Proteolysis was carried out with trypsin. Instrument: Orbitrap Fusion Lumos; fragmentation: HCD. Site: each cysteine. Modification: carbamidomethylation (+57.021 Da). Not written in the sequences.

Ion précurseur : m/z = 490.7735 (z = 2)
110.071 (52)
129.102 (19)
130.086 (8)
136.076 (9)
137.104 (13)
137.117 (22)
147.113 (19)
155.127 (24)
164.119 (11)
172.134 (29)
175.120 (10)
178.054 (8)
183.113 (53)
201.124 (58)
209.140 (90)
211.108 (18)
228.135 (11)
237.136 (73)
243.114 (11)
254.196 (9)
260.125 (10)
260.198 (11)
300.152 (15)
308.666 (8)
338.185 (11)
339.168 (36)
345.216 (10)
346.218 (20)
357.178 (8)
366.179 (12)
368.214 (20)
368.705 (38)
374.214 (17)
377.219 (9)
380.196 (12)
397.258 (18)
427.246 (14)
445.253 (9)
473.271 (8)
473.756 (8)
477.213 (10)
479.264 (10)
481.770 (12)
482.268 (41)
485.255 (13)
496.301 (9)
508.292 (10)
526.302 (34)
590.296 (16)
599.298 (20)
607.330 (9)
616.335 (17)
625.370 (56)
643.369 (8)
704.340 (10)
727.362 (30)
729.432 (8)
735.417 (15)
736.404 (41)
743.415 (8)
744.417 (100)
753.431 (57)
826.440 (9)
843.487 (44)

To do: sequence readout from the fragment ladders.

The 2+ precursor ion, m/z 490.7735, has neutral mass 979.532 Da.

Starting from water plus a proton (19.018), the y series reads from the C-terminus:
y1 155.127: +136.109 = K(+8.01)
y2 254.196: +99.069 = V
y4 496.301: +242.105 = maybe N + Q; order not shown
y5 643.369: +147.068 = F
y6 744.417: +101.048 = T
y7 843.487: +99.070 = V
End of the y ladder to MH+: 137.05 = H

In the b series, reading runs from the N-terminus and begins at a proton (1.007):
b2 237.136: +236.129 = maybe H + V; order not shown
b3 338.185: +101.049 = T
b4 485.255: +147.070 = F
b5 599.298: +114.043 = N
b6 727.362: +128.064 = Q
From the last b ion to the whole peptide (MH+, less water): 235.17 = residues not identified by this step

Assigned peptide HVTFNQVK[Label:13C(6)15N(2)], theoretical mass 979.533 Da.

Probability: 99%
Peak assignments: 110.071 = Imm-H, 137.117 = y1-H2O, 155.127 = y1, 209.140 = a2, 237.136 = b2, 254.196 = y2, 300.152 = b5++, 338.185 = b3, 481.770 = precursor-H2O++, 482.268 = precursor-NH3++, 485.255 = b4, 496.301 = y4, 599.298 = b5, 643.369 = y5, 727.362 = b6, 744.417 = y6, 843.487 = y7